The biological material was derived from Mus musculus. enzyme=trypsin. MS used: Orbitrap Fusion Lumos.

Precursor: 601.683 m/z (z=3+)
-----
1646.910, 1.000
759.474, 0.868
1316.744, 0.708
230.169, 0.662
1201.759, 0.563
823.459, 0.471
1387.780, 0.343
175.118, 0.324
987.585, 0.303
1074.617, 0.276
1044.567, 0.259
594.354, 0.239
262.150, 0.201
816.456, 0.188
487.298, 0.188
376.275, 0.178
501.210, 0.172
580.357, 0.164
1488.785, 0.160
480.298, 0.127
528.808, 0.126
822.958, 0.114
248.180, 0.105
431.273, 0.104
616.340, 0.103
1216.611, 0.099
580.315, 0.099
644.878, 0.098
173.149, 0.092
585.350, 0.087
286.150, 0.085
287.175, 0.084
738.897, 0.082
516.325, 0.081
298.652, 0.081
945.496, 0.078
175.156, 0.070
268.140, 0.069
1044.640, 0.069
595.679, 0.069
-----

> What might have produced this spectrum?
[TMT6plex]-K[TMT6plex]GDVESIEAIQR, 99%

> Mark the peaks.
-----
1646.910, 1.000 unassigned
759.474, 0.868 b3+
1316.744, 0.708 b8+
230.169, 0.662 whole tag
1201.759, 0.563 unassigned
823.459, 0.471 unassigned
1387.780, 0.343 b9+
175.118, 0.324 y1+
987.585, 0.303 b5+
1074.617, 0.276 b6+
1044.567, 0.259 y9+
594.354, 0.239 b7++
262.150, 0.201 unassigned
816.456, 0.188 y7+
487.298, 0.188 y4+
376.275, 0.178 unassigned
501.210, 0.172 unassigned
580.357, 0.164 unassigned
1488.785, 0.160 unassigned
480.298, 0.127 unassigned
528.808, 0.126 b6-H2O++
822.958, 0.114 unassigned
248.180, 0.105 unassigned
431.273, 0.104 unassigned
616.340, 0.103 y5+
1216.611, 0.099 y11+
580.315, 0.099 unassigned
644.878, 0.098 unassigned
173.149, 0.092 unassigned
585.350, 0.087 b7-H2O++
286.150, 0.085 y2-NH3+
287.175, 0.084 unassigned
738.897, 0.082 unassigned
516.325, 0.081 unassigned
298.652, 0.081 unassigned
945.496, 0.078 y8+
175.156, 0.070 unassigned
268.140, 0.069 unassigned
1044.640, 0.069 unassigned
595.679, 0.069 prec-H2O+++
-----